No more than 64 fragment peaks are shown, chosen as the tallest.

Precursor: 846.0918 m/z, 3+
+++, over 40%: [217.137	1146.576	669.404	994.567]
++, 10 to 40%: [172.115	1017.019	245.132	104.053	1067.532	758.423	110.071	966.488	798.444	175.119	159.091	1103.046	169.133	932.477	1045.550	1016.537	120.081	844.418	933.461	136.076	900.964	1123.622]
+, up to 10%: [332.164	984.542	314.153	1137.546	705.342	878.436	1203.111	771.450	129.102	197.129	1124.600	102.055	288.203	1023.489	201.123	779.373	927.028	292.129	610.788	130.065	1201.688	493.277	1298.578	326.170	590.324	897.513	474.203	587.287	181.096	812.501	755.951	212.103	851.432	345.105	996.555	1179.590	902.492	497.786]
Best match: MLSATTMIVQWEEPVEPNGLIR + a sodium ion in place of a proton (+21.982 Da) (site open) (high, 90%)
Neutral mass: 2535.254 Da
Fragment annotation:
102.055,imm E
104.053,imm M
159.091,imm W
169.133,internal PV-28
175.119,y1
197.129,internal PV
201.123,internal LS
212.103,internal PN
217.137,a2
245.132,b2
288.203,y2
314.153,b3-18
326.170,internal EPV
332.164,b3
497.786,y9^2+
587.287,b6-18
669.404,y6
798.444,y7
844.418,y14^2+
897.513,y8
900.964,y15^2+
966.488,y16^2+
994.567,y9
1017.019,y17^2+
1067.532,y18^2+
1103.046,y19^2+
1123.622,y10
1146.576,y20^2+
1203.111,y21^2+

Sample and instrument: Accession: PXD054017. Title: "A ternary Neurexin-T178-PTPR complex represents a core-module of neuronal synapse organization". Species in the dataset: Mus musculus and Rattus norvegicus. Sample details: genotype: T178B knockdown (shRNA); treatment: affinity purification with anti-PTPRS; method: Q Exactive HF-X, HCD top25. Proteolysis was carried out with trypsin.